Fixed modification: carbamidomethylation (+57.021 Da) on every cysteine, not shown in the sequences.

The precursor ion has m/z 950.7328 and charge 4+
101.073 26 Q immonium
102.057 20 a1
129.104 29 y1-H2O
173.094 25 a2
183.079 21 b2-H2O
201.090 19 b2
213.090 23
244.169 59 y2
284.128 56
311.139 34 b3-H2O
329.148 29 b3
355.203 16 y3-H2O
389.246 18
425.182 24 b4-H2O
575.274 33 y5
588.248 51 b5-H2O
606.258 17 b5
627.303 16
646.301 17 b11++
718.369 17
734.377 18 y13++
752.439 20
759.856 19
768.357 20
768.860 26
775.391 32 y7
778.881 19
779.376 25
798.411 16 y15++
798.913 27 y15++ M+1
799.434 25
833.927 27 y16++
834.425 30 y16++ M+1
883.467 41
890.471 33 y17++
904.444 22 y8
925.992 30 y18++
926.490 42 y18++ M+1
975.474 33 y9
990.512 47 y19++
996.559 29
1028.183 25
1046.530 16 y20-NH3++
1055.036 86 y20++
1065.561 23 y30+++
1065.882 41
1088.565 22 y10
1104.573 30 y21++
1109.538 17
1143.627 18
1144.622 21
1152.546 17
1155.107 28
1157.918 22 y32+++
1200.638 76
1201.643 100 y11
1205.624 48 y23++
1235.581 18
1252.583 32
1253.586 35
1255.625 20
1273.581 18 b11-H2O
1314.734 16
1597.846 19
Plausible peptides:
- EAQNYLDAEKEVTTVEEALAGAHEILAESISDEPK - 0.99
Modified residues: none
Calculated monoisotopic mass: 3798.8323 Da
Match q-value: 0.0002
Observed mass: 3798.902 Da

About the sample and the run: Recorded for this sample: material: bacterial cells; medium: meat simulation medium; time: exponential growth phase. Peptides were generated by digestion with trypsin. MS/MS on Q Exactive HF-X, fragmentation by HCD.